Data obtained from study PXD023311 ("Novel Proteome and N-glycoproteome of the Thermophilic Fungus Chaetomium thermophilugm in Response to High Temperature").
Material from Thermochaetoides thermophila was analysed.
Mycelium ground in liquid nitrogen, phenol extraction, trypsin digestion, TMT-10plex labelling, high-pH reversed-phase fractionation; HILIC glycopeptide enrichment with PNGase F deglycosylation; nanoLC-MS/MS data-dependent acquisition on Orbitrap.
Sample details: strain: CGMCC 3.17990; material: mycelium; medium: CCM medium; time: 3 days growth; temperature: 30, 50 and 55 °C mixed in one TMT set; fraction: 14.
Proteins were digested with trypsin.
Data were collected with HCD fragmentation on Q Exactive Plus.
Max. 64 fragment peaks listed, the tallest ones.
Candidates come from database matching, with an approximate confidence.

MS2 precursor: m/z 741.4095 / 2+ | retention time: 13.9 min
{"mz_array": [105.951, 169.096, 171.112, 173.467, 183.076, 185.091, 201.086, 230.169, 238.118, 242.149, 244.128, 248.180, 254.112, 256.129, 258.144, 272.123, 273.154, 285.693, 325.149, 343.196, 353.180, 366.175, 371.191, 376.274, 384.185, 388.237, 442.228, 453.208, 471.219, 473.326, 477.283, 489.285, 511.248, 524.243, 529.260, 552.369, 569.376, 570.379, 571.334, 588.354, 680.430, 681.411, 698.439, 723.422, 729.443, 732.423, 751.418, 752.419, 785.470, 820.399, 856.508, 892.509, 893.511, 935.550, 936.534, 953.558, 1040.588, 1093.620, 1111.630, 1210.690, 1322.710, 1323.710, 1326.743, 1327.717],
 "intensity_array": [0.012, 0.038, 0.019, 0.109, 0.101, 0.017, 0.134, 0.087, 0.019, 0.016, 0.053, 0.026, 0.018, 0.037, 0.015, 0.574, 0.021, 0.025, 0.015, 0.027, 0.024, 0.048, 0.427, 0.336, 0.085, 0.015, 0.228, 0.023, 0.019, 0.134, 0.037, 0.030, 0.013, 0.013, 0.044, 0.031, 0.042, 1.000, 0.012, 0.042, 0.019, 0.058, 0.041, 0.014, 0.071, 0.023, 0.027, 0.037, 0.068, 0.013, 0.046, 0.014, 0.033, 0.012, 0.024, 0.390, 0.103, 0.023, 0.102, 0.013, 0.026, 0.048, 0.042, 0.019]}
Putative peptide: [Acetyl]-SAAVASPASQPPK[TMT6plex]
Certainty: near certain
Also possible: none
Calculated mass: 1480.8088 Da
Precursor error: -3.0 ppm
Explained intensity: 84%
Bonds covered: 11 of 12
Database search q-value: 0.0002
Protein match: Putative mitochondrial carrier protein (CTHT_0008520, G0S028)
What each peak is: y1+ (376.27); y2+ (473.33); y3+ (570.38); y4+ (698.44); y5+ (785.47); y6+ (856.51); y7+ (953.56); y7++ (477.28); y8+ (1040.59); y9+ (1111.63); y10+ (1210.69); b2+ (201.09); b3+ (272.12); b4+ (371.19); b5+ (442.23); b6+ (529.26); y3-H2O+ (552.37); y4-H2O+ (680.43); y4-NH3+ (681.41); y7-H2O+ (935.55); y7-NH3+ (936.53); y9-H2O+ (1093.62); b2-H2O+ (183.08); b3-H2O+ (254.11); b4-H2O+ (353.18); b6-H2O+ (511.25); a3+ (244.13); a4+ (343.20); int. PA (169.10); int. AV (171.11); int. SP (185.09); int. ASP-H2O (238.12); int. AAV (242.15); int. ASP (256.13); int. VAS (258.14); int. PASQ (384.19); intact tag (230.17)
Apparently also in the isolation window: [TMT6plex]-SATVYPNAAK[TMT6plex], charge 2, m/z 740.43; its peaks: b2+ (388.24); b3+ (489.29); b4+ (588.35); y5+ (729.44); b5+ (751.42); y6+ (892.51)